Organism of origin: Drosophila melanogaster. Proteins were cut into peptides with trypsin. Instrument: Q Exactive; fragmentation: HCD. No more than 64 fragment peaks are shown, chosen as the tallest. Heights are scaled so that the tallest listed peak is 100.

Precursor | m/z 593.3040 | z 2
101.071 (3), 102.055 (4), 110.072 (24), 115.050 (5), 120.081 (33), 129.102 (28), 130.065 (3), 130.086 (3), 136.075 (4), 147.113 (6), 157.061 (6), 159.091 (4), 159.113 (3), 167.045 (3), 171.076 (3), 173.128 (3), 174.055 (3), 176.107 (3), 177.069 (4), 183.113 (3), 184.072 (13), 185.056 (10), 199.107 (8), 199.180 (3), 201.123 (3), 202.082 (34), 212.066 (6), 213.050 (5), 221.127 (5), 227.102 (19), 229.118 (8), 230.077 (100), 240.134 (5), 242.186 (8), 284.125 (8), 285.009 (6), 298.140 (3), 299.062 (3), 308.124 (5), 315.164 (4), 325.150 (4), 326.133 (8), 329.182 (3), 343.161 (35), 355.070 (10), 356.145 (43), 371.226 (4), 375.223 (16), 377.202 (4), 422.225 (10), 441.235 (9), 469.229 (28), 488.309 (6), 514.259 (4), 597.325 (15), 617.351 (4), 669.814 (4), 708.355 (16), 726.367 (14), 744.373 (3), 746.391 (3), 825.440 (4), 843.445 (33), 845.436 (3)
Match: NDIPEELKEV (99%)
Modified residues: none
Molecular formula: C51H84N12O20
Error: +0.8 ppm
Backbone bonds with an ion: 6 of 9
Order not fixed by the main ion series: N1-D2, K8-V10
Matched peaks:
- 102.055: E immonium
- 199.107: internal PE-28
- 202.082: a2
- 212.066: b2-18
- 213.050: b2-17
- 227.102: internal PE
- 229.118: y2-18
- 230.077: b2
- 242.186: internal LK
- 315.164: a3
- 325.150: b3-18
- 326.133: b3-17
- 343.161: b3
- 356.145: internal PEE
- 371.226: internal ELK
- 375.223: y3
- 422.225: y7^2
- 469.229: internal IPEE
- 488.309: y4
- 597.325: internal PEELK
- 617.351: y5
- 726.367: internal PEELKE
- 746.391: y6
- 825.440: y7-18
- 843.445: y7